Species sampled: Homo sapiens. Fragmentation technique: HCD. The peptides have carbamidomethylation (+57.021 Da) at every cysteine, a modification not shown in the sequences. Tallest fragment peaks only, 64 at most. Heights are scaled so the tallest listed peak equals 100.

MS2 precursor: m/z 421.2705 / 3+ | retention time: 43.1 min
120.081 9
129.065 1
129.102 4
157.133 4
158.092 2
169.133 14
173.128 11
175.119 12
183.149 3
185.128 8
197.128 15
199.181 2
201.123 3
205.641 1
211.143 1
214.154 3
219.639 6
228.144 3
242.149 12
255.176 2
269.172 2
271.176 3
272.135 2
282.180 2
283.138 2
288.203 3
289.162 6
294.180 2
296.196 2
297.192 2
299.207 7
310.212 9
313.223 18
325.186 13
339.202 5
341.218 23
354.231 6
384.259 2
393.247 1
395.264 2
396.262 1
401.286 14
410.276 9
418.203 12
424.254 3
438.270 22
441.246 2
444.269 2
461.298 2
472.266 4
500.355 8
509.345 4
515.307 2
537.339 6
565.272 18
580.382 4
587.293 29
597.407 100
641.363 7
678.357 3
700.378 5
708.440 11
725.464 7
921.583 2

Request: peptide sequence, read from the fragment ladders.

The precursor's neutral mass is 1260.790 Da, given m/z 421.2705 and charge 3+.

y series, reading in from the C-terminus, initial value water plus a proton (19.018):
y1 175.119: +156.101 = R
y2 288.203: +113.084 = L/I
y3 401.286: +113.083 = L/I
y4 500.355: +99.069 = V
y5 597.407: +97.052 = P
y6 725.464: +128.057 = Q
y8 921.583: +196.119 = tentatively P + V, order unknown
How far from the last y ion to MH+? 340.21 = a gap of unknown composition

b series, N-terminal residue first, counted from a proton (1.007):
b2 185.128: +184.121 = tentatively A + L/I, order unknown
b3 242.149: +57.021 = G
b4 341.218: +99.069 = V
b5 438.270: +97.052 = P
b6 537.339: +99.069 = V

Combined: [184.121]GVPVQPVLLR. These steps give only the mass of each gap. Leu and Ile weigh the same, so both are written L.

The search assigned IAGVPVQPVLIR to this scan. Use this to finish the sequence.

184.121 = IA (calculated 184.121)
Its calculated mass is 1260.792 Da, and the precursor gives 1260.790.

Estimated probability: 99%
Fragment matches:
int AG	129.07
a2	157.13
y1-NH3	158.09
int VP-CO	169.13
y1	175.12
b2	185.13
int VP	197.13
a3	214.15
b3	242.15
y2-NH3	271.18
y2	288.20
int VPV	296.20
y5 2+	299.21
int PVL	310.21
a4	313.22
int PVQ	325.19
b4	341.22
y3-NH3	384.26
y3	401.29
a5	410.28
int VPVQ	424.25
b5	438.27
y8 2+	461.30
y4	500.36
a6	509.35
b6	537.34
y5-NH3	580.38
y5	597.41
y6-NH3	708.44
y6	725.46
y8	921.58